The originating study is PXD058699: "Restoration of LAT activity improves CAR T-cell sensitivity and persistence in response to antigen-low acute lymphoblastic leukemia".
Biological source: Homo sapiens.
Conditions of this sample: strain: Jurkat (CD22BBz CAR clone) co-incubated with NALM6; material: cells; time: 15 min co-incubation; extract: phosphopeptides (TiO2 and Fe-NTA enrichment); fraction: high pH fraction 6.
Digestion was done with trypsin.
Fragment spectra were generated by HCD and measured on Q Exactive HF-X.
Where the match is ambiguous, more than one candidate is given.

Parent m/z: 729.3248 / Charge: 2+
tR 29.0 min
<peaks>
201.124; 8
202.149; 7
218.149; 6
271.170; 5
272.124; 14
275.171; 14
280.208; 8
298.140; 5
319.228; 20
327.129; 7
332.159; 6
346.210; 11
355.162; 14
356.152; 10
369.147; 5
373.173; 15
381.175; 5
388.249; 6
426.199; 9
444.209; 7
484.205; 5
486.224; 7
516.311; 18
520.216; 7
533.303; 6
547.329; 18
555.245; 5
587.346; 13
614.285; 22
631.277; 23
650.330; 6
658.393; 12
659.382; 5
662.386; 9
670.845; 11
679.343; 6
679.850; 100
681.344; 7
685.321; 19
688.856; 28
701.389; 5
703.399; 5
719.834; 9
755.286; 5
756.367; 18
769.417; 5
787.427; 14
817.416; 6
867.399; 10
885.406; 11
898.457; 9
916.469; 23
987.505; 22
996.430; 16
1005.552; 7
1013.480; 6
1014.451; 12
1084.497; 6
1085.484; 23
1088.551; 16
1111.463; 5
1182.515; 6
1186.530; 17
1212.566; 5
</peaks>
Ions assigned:
319.228: y(3) +PAK[Label:2H(4)]
486.224: y(4) +S[Phospho]
614.285: y(6) +GA
685.321: y(7) +A
756.367: y(8) +A
885.406: y(9) +E
1014.451: y(10) +E
1085.484: y(11) +A
1186.530: y(12) +T
272.124: b(3) +GDV
373.173: b(4) +T
444.209: b(5) +A
388.249: y(4)-H3PO4
516.311: y(6)-H3PO4
587.346: y(7)-H3PO4
787.427: y(9)-H3PO4
867.399: y(9)-H2O
916.469: y(10)-H3PO4
996.430: y(10)-H2O
987.505: y(11)-H3PO4
1088.551: y(12)-H3PO4
355.162: b(4)-H2O
426.199: b(5)-H2O
555.245: b(6)-H2O
201.124: int VT
Interpretation: GDVTAEEAAGAS[Phospho]PAK[Label:2H(4)] (99%)
Modifications: phosphorylation on S12 and a SILAC label on K15
Molecular formula: C56H89[2H]4N16O27P
Monoisotopic mass: 1456.6385 Da
Explained intensity: 47%
Bonds covered: 9 of 14
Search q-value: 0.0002